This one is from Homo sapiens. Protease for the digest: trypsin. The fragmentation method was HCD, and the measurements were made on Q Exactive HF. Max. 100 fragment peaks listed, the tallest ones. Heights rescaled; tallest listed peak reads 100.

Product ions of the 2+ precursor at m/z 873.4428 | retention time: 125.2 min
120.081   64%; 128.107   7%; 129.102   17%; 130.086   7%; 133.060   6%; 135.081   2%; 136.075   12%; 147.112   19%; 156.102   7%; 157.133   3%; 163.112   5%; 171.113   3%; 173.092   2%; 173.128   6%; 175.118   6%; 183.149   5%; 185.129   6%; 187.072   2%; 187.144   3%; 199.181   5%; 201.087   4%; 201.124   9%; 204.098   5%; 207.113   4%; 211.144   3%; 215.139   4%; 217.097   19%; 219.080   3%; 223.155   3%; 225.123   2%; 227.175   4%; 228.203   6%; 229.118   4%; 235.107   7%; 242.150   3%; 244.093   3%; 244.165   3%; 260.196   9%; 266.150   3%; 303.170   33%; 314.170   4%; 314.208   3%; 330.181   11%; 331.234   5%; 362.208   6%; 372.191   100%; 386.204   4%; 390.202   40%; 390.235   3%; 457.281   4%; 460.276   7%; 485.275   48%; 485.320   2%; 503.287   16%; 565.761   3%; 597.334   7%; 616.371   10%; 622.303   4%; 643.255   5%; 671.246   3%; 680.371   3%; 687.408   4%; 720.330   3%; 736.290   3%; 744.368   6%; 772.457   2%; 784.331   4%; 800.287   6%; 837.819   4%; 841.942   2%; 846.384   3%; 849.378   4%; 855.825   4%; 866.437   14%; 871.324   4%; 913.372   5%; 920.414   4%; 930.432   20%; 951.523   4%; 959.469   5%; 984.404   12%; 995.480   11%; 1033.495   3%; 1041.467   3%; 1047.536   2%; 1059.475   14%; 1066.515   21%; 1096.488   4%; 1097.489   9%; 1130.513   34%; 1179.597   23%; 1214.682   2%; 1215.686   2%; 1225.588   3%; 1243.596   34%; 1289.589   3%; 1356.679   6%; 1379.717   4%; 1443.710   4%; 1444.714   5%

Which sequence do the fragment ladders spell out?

With m/z 873.4428 and charge 2+, the precursor has a neutral mass of 1744.871 Da.

y ladder (C-terminus first), start = water + proton (19.018):
y1 147.112: +128.094 = K
y2 260.196: +113.084 = L/I
y3 331.234: +71.038 = A
y4 460.276: +129.042 = E
y5 597.334: +137.058 = H
y6 744.368: +147.034 = M(+15.99)
y 930.432: +186.064 = a gap that fits W, or A + D, or E + G (order open)
y 1059.475: +129.043 = E
y 1130.513: +71.038 = A
y 1243.596: +113.083 = L/I
y 1356.679: +113.083 = L/I
y 1443.710: +87.031 = S
Last y -> MH+ (whole peptide): 302.17 = a gap, left open

b series, reading in from the N-terminus, initial value a proton (1.007):
b1 156.102: +155.095 = L/I with the terminal +42.01
b2 303.170: +147.068 = F
b3 390.202: +87.032 = S
b4 503.287: +113.085 = L/I
b5 616.371: +113.084 = L/I
b6 687.408: +71.037 = A

These singly charged ions give only part of the sequence: [Acetyl]-LFSLLAE{186.064}M[Oxidation]HEALK. L = Leu or Ile.

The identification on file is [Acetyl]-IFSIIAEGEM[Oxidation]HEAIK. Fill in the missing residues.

186.064 Da is GE, whose residues add up to 186.064.
The whole peptide comes to 1744.871 Da, against 1744.871 measured.

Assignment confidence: very likely
Peak assignments:
ion	m/z
immonium F	120.081
a1	128.107
y1-H2O	129.102
y1-NH3	130.086
y1	147.112
b1	156.102
internal-IA-CO	157.133
internal-AE-CO	173.092
internal-SI-CO	173.128
internal-IA	185.129
internal-EG	187.072
internal-II-CO	199.181
internal-AE	201.087
internal-SI	201.124
internal-FS-CO	207.113
internal-FS-H2O	217.097
internal-II	227.175
internal-FS	235.107
y2	260.196
b2	303.170
internal-IAE	314.170
y3-NH3	314.208
y3	331.234
a3	362.208
b3-H2O	372.191
b3	390.202
y4	460.276
b4-H2O	485.275
b4	503.287
y10(2+)	565.761
y5	597.334
b5	616.371
y11(2+)	622.303
y6-CH4SO	680.371
b6	687.408
y6	744.368
y8-CH4SO	866.437
y8	930.432
y9-CH4SO	995.480
y9-H2O	1041.467
y9	1059.475
y10-CH4SO	1066.515
y10	1130.513
y11-CH4SO	1179.597
y11-H2O	1225.588
y11	1243.596
y12	1356.679
y13-CH4SO	1379.717
y13	1443.710
y13 13C	1444.714